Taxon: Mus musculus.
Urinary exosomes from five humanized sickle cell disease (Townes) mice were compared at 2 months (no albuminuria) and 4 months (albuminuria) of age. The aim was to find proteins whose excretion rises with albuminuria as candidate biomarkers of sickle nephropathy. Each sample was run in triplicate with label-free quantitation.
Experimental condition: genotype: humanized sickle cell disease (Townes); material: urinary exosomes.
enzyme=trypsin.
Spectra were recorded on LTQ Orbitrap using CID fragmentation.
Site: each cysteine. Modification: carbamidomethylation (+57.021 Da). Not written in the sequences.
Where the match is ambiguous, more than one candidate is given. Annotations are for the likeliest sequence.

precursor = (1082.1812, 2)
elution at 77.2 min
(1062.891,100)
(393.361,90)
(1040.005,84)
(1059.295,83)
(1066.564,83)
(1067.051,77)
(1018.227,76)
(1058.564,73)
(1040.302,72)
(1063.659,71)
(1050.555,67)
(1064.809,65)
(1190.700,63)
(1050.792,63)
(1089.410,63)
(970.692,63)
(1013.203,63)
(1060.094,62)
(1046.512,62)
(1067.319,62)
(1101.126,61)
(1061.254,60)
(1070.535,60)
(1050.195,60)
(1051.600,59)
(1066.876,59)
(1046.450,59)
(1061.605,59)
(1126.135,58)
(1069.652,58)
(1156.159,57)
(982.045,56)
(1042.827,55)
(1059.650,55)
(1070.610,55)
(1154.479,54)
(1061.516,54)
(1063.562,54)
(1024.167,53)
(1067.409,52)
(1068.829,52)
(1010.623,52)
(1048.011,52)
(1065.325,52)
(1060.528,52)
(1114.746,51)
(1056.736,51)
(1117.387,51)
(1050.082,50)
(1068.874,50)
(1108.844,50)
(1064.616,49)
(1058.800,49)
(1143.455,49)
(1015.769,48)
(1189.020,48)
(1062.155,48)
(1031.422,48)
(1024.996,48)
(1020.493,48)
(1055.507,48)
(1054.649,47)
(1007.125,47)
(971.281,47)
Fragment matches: no assignments
Peptide: no confident match